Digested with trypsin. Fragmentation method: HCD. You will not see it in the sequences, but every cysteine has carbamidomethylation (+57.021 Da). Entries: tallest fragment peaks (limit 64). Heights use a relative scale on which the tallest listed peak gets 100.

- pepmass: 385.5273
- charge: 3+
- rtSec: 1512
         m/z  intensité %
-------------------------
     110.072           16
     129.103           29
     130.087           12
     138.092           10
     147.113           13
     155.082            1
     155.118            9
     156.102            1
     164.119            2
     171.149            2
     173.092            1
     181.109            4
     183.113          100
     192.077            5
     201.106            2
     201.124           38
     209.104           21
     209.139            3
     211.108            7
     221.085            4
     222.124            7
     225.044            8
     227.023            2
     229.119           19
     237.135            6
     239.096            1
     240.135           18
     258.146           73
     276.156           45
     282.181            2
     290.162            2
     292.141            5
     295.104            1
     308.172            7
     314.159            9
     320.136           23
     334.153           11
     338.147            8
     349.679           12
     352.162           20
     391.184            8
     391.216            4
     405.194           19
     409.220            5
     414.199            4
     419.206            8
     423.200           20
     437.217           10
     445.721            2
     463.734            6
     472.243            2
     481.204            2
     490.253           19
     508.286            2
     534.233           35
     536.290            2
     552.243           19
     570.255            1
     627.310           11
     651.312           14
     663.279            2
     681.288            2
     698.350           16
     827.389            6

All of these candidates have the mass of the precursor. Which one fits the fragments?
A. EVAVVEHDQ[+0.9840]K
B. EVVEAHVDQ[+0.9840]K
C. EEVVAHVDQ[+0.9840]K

Candidate B: EVVEAHVDQ[+0.9840]K.

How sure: 99%
Peak labels: 147.113 is y1 +K; 276.156 is y2 +Q[+0.9840]; 391.184 is y3 +D; 490.253 is y4 +V; 627.310 is y5 +H; 314.159 is y5 2+; 698.350 is y6 +A; 349.679 is y6 2+; 827.389 is y7 +E; 414.199 is y7 2+; 463.734 is y8 2+ +V; 229.119 is b2 +EV; 129.103 is y1-H2O; 130.087 is y1-NH3; 258.146 is y2-H2O; 472.243 is y4-H2O; 405.194 is y7-H2O 2+; 211.108 is b2-H2O; 201.124 is a2; 308.172 is int. AHV; 320.136 is int. EAH-H2O; 338.147 is int. EAH; 352.162 is int. HVD; 423.200 is int. AHVD; 437.217 is int. VEAH; 481.204 is int. HVDQ[+0.9840]; 110.072 is Imm-H